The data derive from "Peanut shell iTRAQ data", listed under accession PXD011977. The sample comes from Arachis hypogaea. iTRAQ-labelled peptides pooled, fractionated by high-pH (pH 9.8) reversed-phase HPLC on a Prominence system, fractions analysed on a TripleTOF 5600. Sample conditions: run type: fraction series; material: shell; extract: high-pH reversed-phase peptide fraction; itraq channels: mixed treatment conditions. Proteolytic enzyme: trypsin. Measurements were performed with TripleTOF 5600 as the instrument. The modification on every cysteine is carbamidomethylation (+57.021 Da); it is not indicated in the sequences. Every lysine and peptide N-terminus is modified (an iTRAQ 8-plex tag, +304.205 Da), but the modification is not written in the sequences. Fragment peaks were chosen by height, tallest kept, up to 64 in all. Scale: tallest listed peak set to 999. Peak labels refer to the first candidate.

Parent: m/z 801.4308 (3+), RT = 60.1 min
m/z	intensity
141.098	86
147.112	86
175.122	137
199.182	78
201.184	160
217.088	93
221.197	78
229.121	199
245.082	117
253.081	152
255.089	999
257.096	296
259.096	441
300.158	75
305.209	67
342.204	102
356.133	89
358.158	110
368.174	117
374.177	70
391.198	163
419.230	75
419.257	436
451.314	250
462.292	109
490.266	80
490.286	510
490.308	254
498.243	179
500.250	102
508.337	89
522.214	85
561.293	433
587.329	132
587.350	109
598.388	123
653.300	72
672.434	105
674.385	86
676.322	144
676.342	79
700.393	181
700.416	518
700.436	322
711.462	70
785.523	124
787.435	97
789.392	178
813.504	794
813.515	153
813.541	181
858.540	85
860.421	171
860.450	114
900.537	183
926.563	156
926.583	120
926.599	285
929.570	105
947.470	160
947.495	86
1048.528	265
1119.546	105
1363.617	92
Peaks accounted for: y1 +R at 175.122, y3 +SE at 391.198, y4 +V at 490.266, y5 +A at 561.293, y6 +D at 676.322, y8 +AL at 860.450, y9 +S at 947.470, y10 +T at 1048.528, y11 +A at 1119.546, y13 +DE at 1363.617, b1 +N at 419.257, b2 +A at 490.286, b3 +P at 587.350, b4 +I at 700.436, b5 +L at 813.515, b6 +I at 926.599, a2 at 462.292, a4 at 672.434, a5 at 785.523, int(ALD) at 300.158, int(ILD) at 342.204, int(LDE) at 358.158
Match: NAPILILDEATSALDAVSER
Conf.: 99%
Calculated monoisotopic mass: 2401.3007 Da
Intensity explained: 35%
Bonds covered: 16 of 19
Order not shown by the fragments: D8-E9, A13-L14, S18-E19